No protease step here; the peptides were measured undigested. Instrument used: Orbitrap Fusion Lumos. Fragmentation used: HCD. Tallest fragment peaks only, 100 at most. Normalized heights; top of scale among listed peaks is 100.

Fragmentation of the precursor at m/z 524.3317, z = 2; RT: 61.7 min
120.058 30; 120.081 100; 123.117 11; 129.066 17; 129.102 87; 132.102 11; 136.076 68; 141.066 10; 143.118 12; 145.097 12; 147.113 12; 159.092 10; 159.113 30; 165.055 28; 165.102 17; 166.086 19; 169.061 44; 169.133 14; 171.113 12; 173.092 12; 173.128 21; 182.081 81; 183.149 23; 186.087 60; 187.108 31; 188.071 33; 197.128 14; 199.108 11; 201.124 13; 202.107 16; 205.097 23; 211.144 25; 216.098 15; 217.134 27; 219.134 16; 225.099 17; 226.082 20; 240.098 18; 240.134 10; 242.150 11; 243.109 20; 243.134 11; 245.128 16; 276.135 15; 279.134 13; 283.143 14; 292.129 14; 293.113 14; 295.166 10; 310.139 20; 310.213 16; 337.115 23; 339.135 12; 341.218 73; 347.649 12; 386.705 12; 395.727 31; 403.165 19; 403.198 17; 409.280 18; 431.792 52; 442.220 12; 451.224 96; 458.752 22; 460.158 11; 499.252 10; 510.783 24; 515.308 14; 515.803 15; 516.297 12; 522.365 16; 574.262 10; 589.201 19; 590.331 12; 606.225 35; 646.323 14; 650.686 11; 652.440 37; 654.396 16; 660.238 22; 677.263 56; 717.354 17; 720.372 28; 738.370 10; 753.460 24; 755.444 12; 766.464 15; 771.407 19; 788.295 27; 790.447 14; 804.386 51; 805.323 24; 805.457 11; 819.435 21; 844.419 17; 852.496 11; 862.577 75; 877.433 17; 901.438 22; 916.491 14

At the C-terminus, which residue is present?
The residue is lysine (K).

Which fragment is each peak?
{"129.10": "y1-H2O", "147.11": "y1", "169.06": "b2-NH3", "186.09": "b2", "283.14": "b3", "341.22": "y3", "431.79": "y8^2", "652.44": "y6", "862.58": "y8"}

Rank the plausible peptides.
{"GQPLVVIPPK": 0.99}
Probable co-eluting peptide: FPSAKDPTW, 2+, precursor 524.76. Ions: y1 205.10, b2 245.13, b4 403.20, b6 646.32, y6 717.35, y7 804.39, b8 844.42, y8 901.44